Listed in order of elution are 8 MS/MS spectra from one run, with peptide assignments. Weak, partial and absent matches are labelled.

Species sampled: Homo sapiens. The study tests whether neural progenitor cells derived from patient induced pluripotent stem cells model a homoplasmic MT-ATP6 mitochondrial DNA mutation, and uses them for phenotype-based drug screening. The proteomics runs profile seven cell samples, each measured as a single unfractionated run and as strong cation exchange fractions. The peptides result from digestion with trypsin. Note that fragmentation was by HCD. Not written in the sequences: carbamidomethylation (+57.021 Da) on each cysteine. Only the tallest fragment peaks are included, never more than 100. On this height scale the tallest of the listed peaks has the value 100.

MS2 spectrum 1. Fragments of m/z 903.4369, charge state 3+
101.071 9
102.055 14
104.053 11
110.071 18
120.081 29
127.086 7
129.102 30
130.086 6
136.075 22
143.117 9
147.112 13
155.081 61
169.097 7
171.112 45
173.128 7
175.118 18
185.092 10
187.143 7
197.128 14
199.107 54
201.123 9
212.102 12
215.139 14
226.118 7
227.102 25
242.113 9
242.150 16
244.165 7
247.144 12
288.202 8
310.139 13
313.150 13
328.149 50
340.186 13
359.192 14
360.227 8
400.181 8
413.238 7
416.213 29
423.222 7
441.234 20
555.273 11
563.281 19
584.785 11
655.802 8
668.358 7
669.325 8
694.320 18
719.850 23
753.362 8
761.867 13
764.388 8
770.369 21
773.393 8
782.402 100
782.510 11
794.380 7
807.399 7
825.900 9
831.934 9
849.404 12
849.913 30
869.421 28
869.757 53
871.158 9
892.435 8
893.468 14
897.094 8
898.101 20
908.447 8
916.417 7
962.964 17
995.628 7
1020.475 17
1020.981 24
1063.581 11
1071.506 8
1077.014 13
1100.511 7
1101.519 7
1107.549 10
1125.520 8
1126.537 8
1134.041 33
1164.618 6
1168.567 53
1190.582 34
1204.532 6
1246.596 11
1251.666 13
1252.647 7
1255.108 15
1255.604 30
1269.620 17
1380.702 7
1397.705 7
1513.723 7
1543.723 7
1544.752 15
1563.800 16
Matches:
#1 TPELNLDQFHDKTPYTIMFGPDK picked at isotope +1	90%
Calculated monoisotopic mass: 2706.3000 Da
Cleavages seen: 18 of 22
From protein: Calnexin (CANX, P27824)
Measured neutral mass: 2707.289 Da (M+1 peak)
Assigned peaks: immonium Q 101.07 | immonium E 102.06 | immonium M 104.05 | immonium H 110.07 | immonium F 120.08 | internal GP-CO 127.09 | y(1)-H2O+ 129.10 | y(1)-NH3+ 130.09 | immonium Y 136.08 | y(1)+ 147.11 | internal GP 155.08 | a(2)+ 171.11 | internal TI-CO 187.14 | internal TI-H2O 197.13 | b(2)+ 199.11 | internal TI 215.14 | internal PE 227.10 | b(3)-H2O+ 310.14 | b(3)+ 328.15 | internal PEL 340.19 | y(3)+ 359.19 | a(4)+ 413.24 | y(4)+ 416.21 | b(4)-H2O+ 423.22 | b(4)+ 441.23 | b(5)+ 555.27 | y(5)+ 563.28 | y(10)++ 584.79 | b(11)++ 655.80 | b(6)+ 668.36 | y(6)+ 694.32 | b(12)++ 719.85 | internal PYTIMF 753.36 | b(13)-NH3++ 761.87 | b(13)++ 770.37 | y(7)+ 807.40 | y(22)+++ 869.42 | y(22)+++ 13C 869.76 | parent-H2O+++ 897.09 | y(8)+ 908.45 | y(16)++ 962.96 | y(17)++ 1020.48 | y(17)++ 13C 1020.98 | y(9)+ 1071.51 | y(18)++ 1077.01 | y(19)-NH3++ 1125.52 | y(19)++ 1134.04 | y(10)+ 1168.57 | y(20)++ 1190.58 | y(21)-NH3++ 1246.60 | y(21)++ 1255.11 | y(21)++ 13C 1255.60 | y(11)+ 1269.62 | y(12)+ 1397.71

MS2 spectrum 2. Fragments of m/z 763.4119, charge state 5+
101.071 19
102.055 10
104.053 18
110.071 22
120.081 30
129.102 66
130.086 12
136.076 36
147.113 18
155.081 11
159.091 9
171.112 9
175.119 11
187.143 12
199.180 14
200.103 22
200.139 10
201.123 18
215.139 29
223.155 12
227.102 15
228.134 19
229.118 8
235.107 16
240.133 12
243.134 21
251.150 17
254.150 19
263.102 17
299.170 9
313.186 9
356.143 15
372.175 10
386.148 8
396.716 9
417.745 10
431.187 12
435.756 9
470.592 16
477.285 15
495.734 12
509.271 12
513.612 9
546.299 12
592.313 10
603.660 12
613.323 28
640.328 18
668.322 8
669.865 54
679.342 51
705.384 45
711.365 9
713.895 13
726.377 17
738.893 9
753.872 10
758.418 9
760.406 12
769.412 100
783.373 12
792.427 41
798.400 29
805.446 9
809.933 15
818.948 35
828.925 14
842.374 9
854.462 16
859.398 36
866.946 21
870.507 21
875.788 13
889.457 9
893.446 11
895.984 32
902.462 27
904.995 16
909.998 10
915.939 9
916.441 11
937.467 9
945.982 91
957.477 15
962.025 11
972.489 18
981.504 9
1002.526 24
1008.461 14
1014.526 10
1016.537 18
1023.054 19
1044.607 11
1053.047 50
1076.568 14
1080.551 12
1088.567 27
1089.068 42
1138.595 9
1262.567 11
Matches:
#1 KQSKPVTTPEEIAQVATISANGDKEIGNIISDAMKK picked at isotope +1	90%
Calculated monoisotopic mass: 3811.0037 Da
Cleavages seen: 18 of 35
From protein: 60 kDa heat shock protein, mitochondrial (HSPD1, P10809)
Measured neutral mass: 3812.023 Da (M+1 peak)
Assigned peaks: immonium Q 101.07 | immonium E 102.06 | immonium M 104.05 | b(2)-H2O++ 120.08 | y(1)-H2O+ 129.10 | y(1)-NH3+ 130.09 | y(1)+ 147.11 | internal VA 171.11 | internal TI-CO 187.14 | internal AQ 200.10 | internal VT 201.12 | internal TI 215.14 | internal PE 227.10 | b(4)-NH3++ 228.13 | b(2)-NH3+ 240.13 | internal EI 243.13 | internal AQV 299.17 | internal SKP 313.19 | internal PEE 356.14 | internal EEI 372.18 | y(7)++ 396.72 | b(8)++ 435.76 | b(13)+++ 470.59 | y(4)+ 477.29 | b(15)+++ 546.30 | y(5)+ 592.31 | b(17)+++ 603.66 | b(11)++ 613.32 | internal PEEIAQ 668.32 | b(12)++ 669.87 | y(6)+ 679.34 | b(13)++ 705.38 | b(14)-H2O++ 760.41 | b(14)++ 769.41 | y(7)+ 792.43 | y(15)++ 809.93 | b(15)++ 818.95 | b(16)++ 854.46 | y(16)++ 866.95 | b(8)+ 870.51 | b(17)-H2O++ 895.98 | y(17)++ 902.46 | b(17)++ 905.00 | y(18)-NH3++ 937.47 | y(18)++ 945.98 | y(28)+++ 981.50 | y(19)++ 1002.53 | y(20)++ 1053.05 | y(10)+ 1076.57 | y(21)++ 1088.57 | b(21)-NH3++ 1089.07

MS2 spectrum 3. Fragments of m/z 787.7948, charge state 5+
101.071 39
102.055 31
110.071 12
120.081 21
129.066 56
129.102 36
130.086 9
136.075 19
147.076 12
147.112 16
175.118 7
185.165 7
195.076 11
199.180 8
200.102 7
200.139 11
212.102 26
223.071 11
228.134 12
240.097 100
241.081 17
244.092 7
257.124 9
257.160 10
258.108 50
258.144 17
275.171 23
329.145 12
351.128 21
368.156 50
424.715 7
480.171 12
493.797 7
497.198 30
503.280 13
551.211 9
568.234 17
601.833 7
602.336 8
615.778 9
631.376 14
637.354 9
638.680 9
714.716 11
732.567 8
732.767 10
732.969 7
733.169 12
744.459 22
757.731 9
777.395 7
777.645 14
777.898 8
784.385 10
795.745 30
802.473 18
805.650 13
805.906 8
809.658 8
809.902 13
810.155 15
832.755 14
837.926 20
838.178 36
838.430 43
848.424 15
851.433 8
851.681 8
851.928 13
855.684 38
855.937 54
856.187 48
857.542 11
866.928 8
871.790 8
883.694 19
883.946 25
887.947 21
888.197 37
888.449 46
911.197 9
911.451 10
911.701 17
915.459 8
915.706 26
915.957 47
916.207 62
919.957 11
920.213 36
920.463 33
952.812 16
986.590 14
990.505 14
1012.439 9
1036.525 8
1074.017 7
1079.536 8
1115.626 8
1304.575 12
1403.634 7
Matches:
#1 EQQEAIEHIDEVQNEIDRLNEQASEEILKVEQK picked at isotope +1	85%
Calculated monoisotopic mass: 3932.9239 Da
Cleavages seen: 18 of 32
From protein: Protein SET (SET, Q01105)
Measured neutral mass: 3933.938 Da (M+1 peak)
Assigned peaks: immonium Q 101.07 | a(1)+ 102.06 | immonium H 110.07 | y(1)-H2O+ 129.10 | y(1)-NH3+ 130.09 | y(1)+ 147.11 | b(2)-H2O+ 240.10 | b(2)-NH3+ 241.08 | y(2)-H2O+ 257.16 | b(2)+ 258.11 | y(2)-NH3+ 258.14 | y(2)+ 275.17 | internal QEA 329.15 | b(3)-H2O+ 368.16 | y(8)++ 493.80 | b(4)-H2O+ 497.20 | y(4)+ 503.28 | b(5)-H2O+ 568.23 | y(10)++ 601.83 | y(10)++ 13C 602.34 | y(5)+ 631.38 | y(11)++ 637.35 | y(16)+++ 638.68 | y(18)+++ 714.72 | y(6)+ 744.46 | y(19)+++ 757.73 | y(20)+++ 795.75 | y(21)+++ 838.43 | y(7)+ 857.54 | y(24)+++ 952.81 | y(8)+ 986.59 | y(25)+++ 990.51 | y(9)+ 1115.63 | b(11)-H2O+ 1304.58 | b(12)-H2O+ 1403.63

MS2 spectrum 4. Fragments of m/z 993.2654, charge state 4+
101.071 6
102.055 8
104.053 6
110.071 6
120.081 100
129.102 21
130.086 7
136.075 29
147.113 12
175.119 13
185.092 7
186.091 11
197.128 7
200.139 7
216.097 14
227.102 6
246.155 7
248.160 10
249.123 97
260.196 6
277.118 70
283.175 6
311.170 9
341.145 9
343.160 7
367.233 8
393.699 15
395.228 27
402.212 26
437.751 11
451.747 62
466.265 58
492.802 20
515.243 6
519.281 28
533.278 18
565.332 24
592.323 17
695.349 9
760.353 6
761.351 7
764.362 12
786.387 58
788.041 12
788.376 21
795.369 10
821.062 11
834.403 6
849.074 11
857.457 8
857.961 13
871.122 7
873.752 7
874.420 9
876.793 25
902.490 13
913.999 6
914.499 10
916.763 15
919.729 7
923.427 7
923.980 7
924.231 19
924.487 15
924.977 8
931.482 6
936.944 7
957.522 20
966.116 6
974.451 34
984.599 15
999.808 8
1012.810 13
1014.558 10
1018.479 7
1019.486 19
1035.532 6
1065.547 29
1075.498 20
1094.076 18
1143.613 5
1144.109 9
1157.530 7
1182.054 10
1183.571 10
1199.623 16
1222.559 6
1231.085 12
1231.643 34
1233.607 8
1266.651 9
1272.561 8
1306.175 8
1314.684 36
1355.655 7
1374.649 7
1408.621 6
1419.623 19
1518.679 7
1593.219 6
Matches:
#1 FEPPLFHPNVYPSGTVCLSILEEDKDWRPAITIK picked at isotope +1	90%
Calculated monoisotopic mass: 3968.0182 Da
Cleavages seen: 10 of 33
From protein: SUMO-conjugating enzyme UBC9 (UBE2I, P63279)
Measured neutral mass: 3969.032 Da (M+1 peak)
Assigned peaks: immonium E 102.06 | immonium H 110.07 | immonium F 120.08 | y(1)-H2O+ 129.10 | y(1)-NH3+ 130.09 | immonium Y 136.08 | y(1)+ 147.11 | a(2)+ 249.12 | y(2)+ 260.20 | b(2)+ 277.12 | internal PNV 311.17 | internal PSGT 343.16 | y(8)++ 492.80 | internal PPLFH 592.32 | y(14)++ 857.46 | y(14)++ 13C 857.96 | y(23)+++ 876.79 | y(15)++ 914.00 | y(15)++ 13C 914.50 | y(32)++++ 923.98 | y(32)++++ 13C 924.23 | y(32)++++ 13C2 924.49 | y(16)++ 957.52 | y(8)+ 984.60 | b(18)-H2O++ 1019.49 | y(18)++ 1094.08 | y(19)++ 1143.61 | y(19)++ 13C 1144.11 | y(32)+++ 1231.64 | y(23)-NH3++ 1306.18 | y(23)++ 1314.68

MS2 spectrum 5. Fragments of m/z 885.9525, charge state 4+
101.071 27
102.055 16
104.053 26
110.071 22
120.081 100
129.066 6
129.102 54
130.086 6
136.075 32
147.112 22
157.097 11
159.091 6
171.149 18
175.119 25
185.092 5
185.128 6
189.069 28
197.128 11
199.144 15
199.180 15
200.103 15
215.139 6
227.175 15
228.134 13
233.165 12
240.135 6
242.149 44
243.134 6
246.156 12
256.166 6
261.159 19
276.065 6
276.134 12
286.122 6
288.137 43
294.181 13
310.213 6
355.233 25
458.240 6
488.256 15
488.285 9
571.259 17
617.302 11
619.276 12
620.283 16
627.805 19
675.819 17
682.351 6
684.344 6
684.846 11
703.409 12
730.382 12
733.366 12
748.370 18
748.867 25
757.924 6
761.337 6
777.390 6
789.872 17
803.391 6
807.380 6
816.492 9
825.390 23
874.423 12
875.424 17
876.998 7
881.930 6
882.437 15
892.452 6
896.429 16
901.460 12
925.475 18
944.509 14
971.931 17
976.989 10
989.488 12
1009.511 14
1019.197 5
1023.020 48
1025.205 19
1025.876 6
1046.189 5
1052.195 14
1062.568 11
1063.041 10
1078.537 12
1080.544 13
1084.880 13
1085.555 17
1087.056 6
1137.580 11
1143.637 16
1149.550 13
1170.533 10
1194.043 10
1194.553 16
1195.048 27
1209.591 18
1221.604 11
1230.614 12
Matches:
#1 MGVVECAKHELLQPFNVLYEKEGEFVAQFK picked at isotope +1	90%
Calculated monoisotopic mass: 3538.7629 Da
Cleavages seen: 10 of 29
From protein: Proliferation-associated protein 2G4 (PA2G4, Q9UQ80)
Measured neutral mass: 3539.781 Da (M+1 peak)
Assigned peaks: immonium Q 101.07 | immonium E 102.06 | immonium M 104.05 | immonium H 110.07 | immonium F 120.08 | y(1)-H2O+ 129.10 | y(1)-NH3+ 130.09 | immonium Y 136.08 | y(1)+ 147.11 | b(2)+ 189.07 | internal GVV 256.17 | b(3)+ 288.14 | y(2)+ 294.18 | internal LLQ 355.23 | internal PFNV 458.24 | b(10)++ 571.26 | b(11)++ 627.81 | y(17)+++ 682.35 | b(12)++ 684.34 | b(12)++ 13C 684.85 | b(13)++ 748.37 | b(13)++ 13C 748.87 | y(15)-NH3++ 892.45 | y(8)+ 925.48 | b(17)++ 976.99 | y(17)++ 1023.02 | y(18)-NH3++ 1078.54 | y(27)+++ 1084.88 | y(18)++ 1087.06

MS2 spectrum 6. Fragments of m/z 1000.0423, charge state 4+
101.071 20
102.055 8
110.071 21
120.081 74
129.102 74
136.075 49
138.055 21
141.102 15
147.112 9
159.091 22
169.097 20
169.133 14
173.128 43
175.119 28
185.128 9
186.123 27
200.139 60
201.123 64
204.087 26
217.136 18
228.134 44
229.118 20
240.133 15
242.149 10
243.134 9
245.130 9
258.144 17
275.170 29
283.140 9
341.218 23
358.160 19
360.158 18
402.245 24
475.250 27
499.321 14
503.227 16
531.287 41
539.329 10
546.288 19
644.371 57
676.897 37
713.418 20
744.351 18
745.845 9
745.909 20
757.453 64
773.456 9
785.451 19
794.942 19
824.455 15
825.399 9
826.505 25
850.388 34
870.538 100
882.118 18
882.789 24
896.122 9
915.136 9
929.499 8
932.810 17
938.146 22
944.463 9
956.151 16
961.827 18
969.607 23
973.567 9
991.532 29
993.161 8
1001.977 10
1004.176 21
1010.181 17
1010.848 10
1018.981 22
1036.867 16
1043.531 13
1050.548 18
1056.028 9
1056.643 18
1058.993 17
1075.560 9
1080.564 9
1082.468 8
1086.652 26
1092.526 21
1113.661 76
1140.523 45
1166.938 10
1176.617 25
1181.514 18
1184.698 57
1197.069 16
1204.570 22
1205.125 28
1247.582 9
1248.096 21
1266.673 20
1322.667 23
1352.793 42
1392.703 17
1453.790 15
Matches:
#1 SLLGKDVLFLKDCVGPEVEKACANPAAGSVILLENLR picked at isotope +1	70%
#2 SLLGKDVLFLKDCVGPEVEKACAN[+0.9840]PAAGSVILLENLR	20%
From protein: Phosphoglycerate kinase 1 (PGK1, P00558)
Measured neutral mass: 3996.140 Da (M+1 peak)
Assigned peaks for the first candidate: immonium E 102.06 | immonium F 120.08 | internal PA-CO 141.10 | internal PA 169.10 | a(2)+ 173.13 | y(1)+ 175.12 | internal GK 186.12 | internal KA 200.14 | b(2)+ 201.12 | internal NL 228.13 | internal EV 229.12 | internal PAA 240.13 | internal LE 243.13 | internal EK 258.14 | internal ANP 283.14 | internal EVE 358.16 | y(3)+ 402.25 | b(5)+ 499.32 | internal KDCV 503.23 | y(4)+ 531.29 | y(5)+ 644.37 | y(13)++ 676.90 | b(7)+ 713.42 | y(6)+ 757.45 | b(14)++ 794.94 | b(8)+ 826.51 | y(7)+ 870.54 | b(24)+++ 882.12 | b(26)+++ 938.15 | b(27)+++ 961.83 | y(8)+ 969.61 | b(9)+ 973.57 | b(19)++ 1050.55 | y(9)+ 1056.64 | b(31)+++ 1080.56 | b(10)+ 1086.65 | y(10)+ 1113.66 | y(11)+ 1184.70 | b(24)++ 1322.67 | y(13)+ 1352.79

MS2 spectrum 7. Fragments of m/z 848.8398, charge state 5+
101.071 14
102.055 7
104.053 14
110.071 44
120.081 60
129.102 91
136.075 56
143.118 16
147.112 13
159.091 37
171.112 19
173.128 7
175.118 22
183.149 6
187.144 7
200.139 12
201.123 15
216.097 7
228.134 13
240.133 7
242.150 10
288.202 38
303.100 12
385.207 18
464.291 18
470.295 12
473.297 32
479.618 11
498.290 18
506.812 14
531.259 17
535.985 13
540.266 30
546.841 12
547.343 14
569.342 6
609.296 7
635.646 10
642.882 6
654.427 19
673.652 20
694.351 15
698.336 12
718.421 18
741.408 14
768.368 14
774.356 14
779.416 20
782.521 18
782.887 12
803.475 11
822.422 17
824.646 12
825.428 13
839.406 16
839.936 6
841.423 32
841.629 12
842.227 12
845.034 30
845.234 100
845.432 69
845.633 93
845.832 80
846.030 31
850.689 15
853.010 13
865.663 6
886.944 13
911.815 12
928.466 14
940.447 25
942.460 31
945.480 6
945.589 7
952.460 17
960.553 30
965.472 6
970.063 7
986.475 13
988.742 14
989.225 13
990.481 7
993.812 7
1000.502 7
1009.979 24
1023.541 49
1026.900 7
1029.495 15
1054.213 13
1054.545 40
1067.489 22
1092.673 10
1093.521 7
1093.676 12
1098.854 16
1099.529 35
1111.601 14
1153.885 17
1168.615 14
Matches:
#1 RGILTLKYPIEHGIITNWDDMEKIWHHTFYNELR picked at isotope +1	90%
Calculated monoisotopic mass: 4238.1524 Da
Cleavages seen: 17 of 33
Measured neutral mass: 4239.163 Da (M+1 peak)
Assigned peaks: immonium E 102.06 | immonium M 104.05 | immonium H 110.07 | immonium F 120.08 | immonium Y 136.08 | internal GI-CO 143.12 | immonium W 159.09 | internal GI 171.11 | y(1)+ 175.12 | internal TN 216.10 | y(2)+ 288.20 | b(8)-H2O++ 464.29 | b(8)++ 473.30 | y(8)-H2O++ 531.26 | y(8)++ 540.27 | b(11)++ 642.88 | b(6)+ 654.43 | y(15)+++ 673.65 | y(5)+ 694.35 | b(20)+++ 779.42 | b(7)+ 782.52 | y(12)++ 822.42 | y(6)+ 841.42 | parent-H2O^5 845.03 | parent-NH3^5 845.23 | parent-NH3^5 13C 845.43 | parent-NH3^5 13C2 845.63 | parent-NH3^5 13C3 845.83 | b(15)++ 853.01 | y(13)++ 886.94 | y(7)+ 942.46 | b(8)+ 945.59 | y(14)++ 952.46 | b(17)++ 960.55 | y(15)++ 1009.98 | b(26)+++ 1054.21 | b(26)+++ 13C 1054.55 | y(16)++ 1067.49 | y(26)+++ 1098.85 | b(20)++ 1168.62

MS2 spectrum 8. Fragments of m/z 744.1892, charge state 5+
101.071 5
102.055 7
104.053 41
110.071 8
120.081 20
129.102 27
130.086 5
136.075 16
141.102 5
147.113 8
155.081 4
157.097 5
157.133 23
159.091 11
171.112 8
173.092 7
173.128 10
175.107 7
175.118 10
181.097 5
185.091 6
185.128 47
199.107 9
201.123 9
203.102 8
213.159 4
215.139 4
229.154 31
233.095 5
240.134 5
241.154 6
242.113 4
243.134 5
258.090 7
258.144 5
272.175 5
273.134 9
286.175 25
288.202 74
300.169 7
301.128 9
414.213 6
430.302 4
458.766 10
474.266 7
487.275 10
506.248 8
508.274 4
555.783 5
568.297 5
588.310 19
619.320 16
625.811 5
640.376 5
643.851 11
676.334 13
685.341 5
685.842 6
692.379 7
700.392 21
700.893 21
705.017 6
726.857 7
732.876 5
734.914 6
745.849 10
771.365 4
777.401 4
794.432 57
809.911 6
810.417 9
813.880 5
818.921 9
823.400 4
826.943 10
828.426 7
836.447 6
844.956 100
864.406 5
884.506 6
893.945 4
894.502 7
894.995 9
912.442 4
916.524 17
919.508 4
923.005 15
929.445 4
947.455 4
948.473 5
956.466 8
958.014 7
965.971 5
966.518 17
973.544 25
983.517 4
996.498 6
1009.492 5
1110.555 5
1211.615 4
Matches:
#1 LATPTYGDLNHLVSATMSGVTTSLRFPGQLNADLR	90%
Calculated monoisotopic mass: 3715.8992 Da
Cleavages seen: 14 of 34
From protein: Tubulin beta-3 chain (TUBB3, Q13509)
Measured neutral mass: 3715.910 Da
Assigned peaks: immonium Q 101.07 | immonium M 104.05 | immonium H 110.07 | immonium F 120.08 | internal GV-CO 129.10 | immonium Y 136.08 | internal PG 155.08 | internal GV 157.10 | a(2)+ 157.13 | internal TP-CO 171.11 | internal AT 173.09 | internal VT-CO 173.13 | internal TT-CO 175.11 | y(1)+ 175.12 | internal TP-H2O 181.10 | internal TT-H2O 185.09 | b(2)+ 185.13 | internal TP 199.11 | internal VT 201.12 | internal TT 203.10 | internal LV 213.16 | internal TM 233.10 | internal VSA-H2O 240.13 | internal VSA 258.14 | b(3)+ 286.18 | y(2)+ 288.20 | y(4)+ 474.27 | y(5)+ 588.31 | y(11)++ 643.85 | y(12)++ 700.39 | y(12)++ 13C 700.89 | b(14)-H2O++ 732.88 | b(15)++ 777.40 | y(14)++ 794.43 | b(16)-H2O++ 818.92 | y(15)-NH3++ 836.45 | y(15)++ 844.96 | y(17)++ 923.01 | b(19)-H2O++ 956.47 | y(18)++ 966.52 | y(9)+ 983.52